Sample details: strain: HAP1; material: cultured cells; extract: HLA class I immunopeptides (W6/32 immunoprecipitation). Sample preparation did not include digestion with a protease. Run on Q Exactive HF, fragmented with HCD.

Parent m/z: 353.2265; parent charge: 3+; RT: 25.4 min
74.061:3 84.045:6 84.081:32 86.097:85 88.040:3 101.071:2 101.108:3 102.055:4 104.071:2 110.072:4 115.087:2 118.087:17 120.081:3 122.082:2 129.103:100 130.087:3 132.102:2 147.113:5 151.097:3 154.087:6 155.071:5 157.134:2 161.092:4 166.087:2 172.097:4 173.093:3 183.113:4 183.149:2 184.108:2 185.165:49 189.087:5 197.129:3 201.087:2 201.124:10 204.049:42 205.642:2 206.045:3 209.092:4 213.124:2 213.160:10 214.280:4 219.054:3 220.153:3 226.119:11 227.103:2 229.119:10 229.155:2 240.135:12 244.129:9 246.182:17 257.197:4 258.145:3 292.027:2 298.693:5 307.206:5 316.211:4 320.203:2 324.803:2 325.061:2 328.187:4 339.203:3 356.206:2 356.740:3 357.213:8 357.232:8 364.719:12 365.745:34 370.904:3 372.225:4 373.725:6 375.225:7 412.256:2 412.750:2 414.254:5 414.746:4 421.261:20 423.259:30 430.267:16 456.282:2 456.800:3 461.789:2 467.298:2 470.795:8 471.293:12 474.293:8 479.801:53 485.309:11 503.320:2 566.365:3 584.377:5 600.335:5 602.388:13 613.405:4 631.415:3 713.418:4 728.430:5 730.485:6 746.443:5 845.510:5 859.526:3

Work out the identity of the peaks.
84.081: imm. K-NH3, 86.097: imm. L/I, 88.040: imm. D, 101.108: a1+, 118.087: y1+, 129.103: b2++, 257.197: b2+, 298.693: b5-NH3++, 307.206: b5++, 328.187: internal DLV, 356.206: b6-NH3++, 357.213: internal KDI, 364.719: b6++, 372.225: b3+, 412.256: b7-H2O++, 412.750: b7-NH3++, 421.261: b7++, 456.282: y8-H2O++, 461.789: b8-H2O++, 467.298: b4-H2O+, 470.795: b8++, 485.309: b4+, 613.405: b5+, 728.430: b6+

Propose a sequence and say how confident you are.
1. KKDIKDLVV	0.99

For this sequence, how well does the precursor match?
Against the calculated m/z of 353.2254, the error is +3.2 ppm.

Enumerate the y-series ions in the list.
y1.

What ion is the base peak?
The peak at m/z 129.103 is assigned to b2++, which represents the first 2 residues (KK), charge 2+.